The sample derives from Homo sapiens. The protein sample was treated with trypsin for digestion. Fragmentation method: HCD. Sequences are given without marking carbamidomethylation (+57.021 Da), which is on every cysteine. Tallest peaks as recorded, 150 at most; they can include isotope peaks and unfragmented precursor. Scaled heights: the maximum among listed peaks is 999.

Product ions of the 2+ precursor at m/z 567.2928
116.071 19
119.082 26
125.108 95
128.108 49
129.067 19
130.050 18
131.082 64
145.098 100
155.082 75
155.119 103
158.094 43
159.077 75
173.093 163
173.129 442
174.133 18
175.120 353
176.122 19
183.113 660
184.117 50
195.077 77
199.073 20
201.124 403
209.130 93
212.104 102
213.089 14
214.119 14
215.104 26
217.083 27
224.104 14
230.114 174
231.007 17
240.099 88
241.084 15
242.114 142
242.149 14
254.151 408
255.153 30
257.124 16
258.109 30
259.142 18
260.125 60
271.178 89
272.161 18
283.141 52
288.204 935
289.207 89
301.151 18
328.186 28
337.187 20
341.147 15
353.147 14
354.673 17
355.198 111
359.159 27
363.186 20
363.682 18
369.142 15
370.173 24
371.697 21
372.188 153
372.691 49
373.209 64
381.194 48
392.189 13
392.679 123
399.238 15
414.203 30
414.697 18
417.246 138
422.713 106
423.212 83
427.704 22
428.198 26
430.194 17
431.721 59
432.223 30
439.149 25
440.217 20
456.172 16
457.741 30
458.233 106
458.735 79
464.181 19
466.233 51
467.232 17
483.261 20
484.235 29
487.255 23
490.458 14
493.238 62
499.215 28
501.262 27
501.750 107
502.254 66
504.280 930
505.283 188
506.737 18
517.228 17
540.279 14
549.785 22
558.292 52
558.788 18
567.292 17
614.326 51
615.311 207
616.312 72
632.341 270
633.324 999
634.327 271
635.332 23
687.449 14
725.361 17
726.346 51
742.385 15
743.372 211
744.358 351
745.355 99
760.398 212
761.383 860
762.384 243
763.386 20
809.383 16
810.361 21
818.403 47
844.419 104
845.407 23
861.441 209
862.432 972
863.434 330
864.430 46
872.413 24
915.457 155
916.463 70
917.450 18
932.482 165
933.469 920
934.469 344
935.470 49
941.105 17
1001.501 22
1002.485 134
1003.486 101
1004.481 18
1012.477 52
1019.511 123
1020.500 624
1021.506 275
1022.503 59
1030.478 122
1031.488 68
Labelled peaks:
175.120 → y1
288.204 → y2
417.246 → y3
504.280 → y4
633.324 → y5
761.383 → y6
381.194 → y6++
862.432 → y7
431.721 → y7++
933.469 → y8
1020.500 → y9
201.124 → b2
272.161 → b3
373.209 → b4
158.094 → y1-NH3
271.178 → y2-NH3
399.238 → y3-H2O
487.255 → y4-NH3
615.311 → y5-H2O
743.372 → y6-H2O
744.358 → y6-NH3
372.188 → y6-H2O++
844.419 → y7-H2O
845.407 → y7-NH3
422.713 → y7-H2O++
915.457 → y8-H2O
458.233 → y8-H2O++
1002.485 → y9-H2O
501.750 → y9-H2O++
183.113 → b2-H2O
254.151 → b3-H2O
355.198 → b4-H2O
483.261 → b5-H2O
173.129 → a2
558.292 → parent-H2O++
567.292 → parent++
131.082 → int(SA-CO)
145.098 → int(AT-CO)
155.082 → int(AT-H2O)
159.077 → int(SA)
173.093 → int(AT)
199.073 → int(Q[Deamidated]S-H2O)
212.104 → int(TQ-H2O)
217.083 → int(Q[Deamidated]S)
230.114 → int(TQ)
242.114 → int(SAT-H2O)
258.109 → int(QQ[Deamidated])
260.125 → int(SAT)
283.141 → int(ATQ-H2O)
301.151 → int(ATQ)
341.147 → int(TQQ[Deamidated]-H2O)
359.159 → int(TQQ[Deamidated])
430.194 → int(ATQQ[Deamidated])
174.133 → a2 isotope
176.122 → y1 isotope
184.117 → b2-H2O isotope
255.153 → b3-H2O isotope
289.207 → y2 isotope
372.691 → y6-H2O++ isotope
423.212 → y7-H2O++ isotope
432.223 → y7++ isotope
458.735 → y8-H2O++ isotope
502.254 → y9-H2O++ isotope
505.283 → y4 isotope
616.312 → y5-H2O isotope
634.327 → y5 isotope
635.332 → y5 2nd isotope
745.355 → y6-NH3 isotope
762.384 → y6 isotope
763.386 → y6 2nd isotope
863.434 → y7 isotope
864.430 → y7 2nd isotope
916.463 → y8-H2O isotope
934.469 → y8 isotope
935.470 → y8 2nd isotope
1003.486 → y9-H2O isotope
1004.481 → y9-H2O 2nd isotope
1021.506 → y9 isotope
1022.503 → y9 2nd isotope
Matches:
  LSATQQ[Deamidated]SELR (confidence 0.75)
  LSATQ[Deamidated]QSELR (confidence 0.25)
The site of the modification is ambiguous.